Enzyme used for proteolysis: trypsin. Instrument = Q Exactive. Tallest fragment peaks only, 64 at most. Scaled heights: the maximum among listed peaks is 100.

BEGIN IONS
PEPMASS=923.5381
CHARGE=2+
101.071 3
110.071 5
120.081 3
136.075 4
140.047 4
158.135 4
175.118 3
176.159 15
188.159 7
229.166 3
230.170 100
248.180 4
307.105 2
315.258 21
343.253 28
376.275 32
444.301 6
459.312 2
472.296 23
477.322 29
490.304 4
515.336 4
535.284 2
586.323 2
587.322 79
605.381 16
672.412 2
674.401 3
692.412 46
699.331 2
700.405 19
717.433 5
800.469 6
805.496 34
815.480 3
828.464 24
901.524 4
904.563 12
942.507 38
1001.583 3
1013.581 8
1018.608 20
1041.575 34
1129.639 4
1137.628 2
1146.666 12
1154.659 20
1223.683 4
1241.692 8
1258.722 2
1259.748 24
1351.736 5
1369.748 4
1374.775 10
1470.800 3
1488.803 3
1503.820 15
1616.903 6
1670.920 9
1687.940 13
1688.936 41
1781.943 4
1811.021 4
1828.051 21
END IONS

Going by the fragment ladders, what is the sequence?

The uncharged mass of the precursor at m/z 923.5381 (2+) is 1845.062 Da.

Start at 19.018 (water plus a proton) and follow the y series from the C-terminus:
y1 376.275: +357.257 = K(+229.16)
y2 477.322: +101.047 = T
y3 605.381: +128.059 = Q
y4 692.412: +87.031 = S
y5 805.496: +113.084 = L/I
y6 904.563: +99.067 = V
y7 1018.608: +114.045 = N
y8 1146.666: +128.058 = Q
y9 1259.748: +113.082 = L/I
y10 1374.775: +115.027 = D
y11 1503.820: +129.045 = E
Delta mass, final y ion to intact peptide (MH+): 342.25 = L/I with the terminal +229.16

For the b series, read from the N-terminus and start from a proton (1.007):
b1 343.253: +342.246 = L/I with the terminal +229.16
b2 472.296: +129.043 = E
b3 587.322: +115.026 = D
b4 700.405: +113.083 = L/I
b5 828.464: +128.059 = Q
b6 942.507: +114.043 = N
b7 1041.575: +99.068 = V
b8 1154.659: +113.084 = L/I
b9 1241.692: +87.033 = S
b10 1369.748: +128.056 = Q
b11 1470.800: +101.052 = T
Subtracting water and the last b ion from MH+: 357.26 = K(+229.16)

Matched to (+229.16)-IEDLQNVLSQTK(+229.16), 1845.061 Da calc. Caveat: nothing in these steps tells L from I.

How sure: 99%
Peak annotations: 101.071 immonium Q, 230.170 tag ion, 315.258 a1, 343.253 b1, 376.275 y1, 444.301 a2, 459.312 y2-H2O, 472.296 b2, 477.322 y2, 587.322 b3, 605.381 y3, 672.412 a4, 674.401 y4-H2O, 692.412 y4, 700.405 b4, 800.469 a5, 805.496 y5, 828.464 b5, 904.563 y6, 942.507 b6, 1001.583 y7-NH3, 1013.581 a7, 1018.608 y7, 1041.575 b7, 1129.639 y8-NH3, 1137.628 b8-NH3, 1146.666 y8, 1154.659 b8, 1223.683 b9-H2O, 1241.692 b9, 1259.748 y9, 1351.736 b10-H2O, 1369.748 b10, 1374.775 y10, 1470.800 b11, 1503.820 y11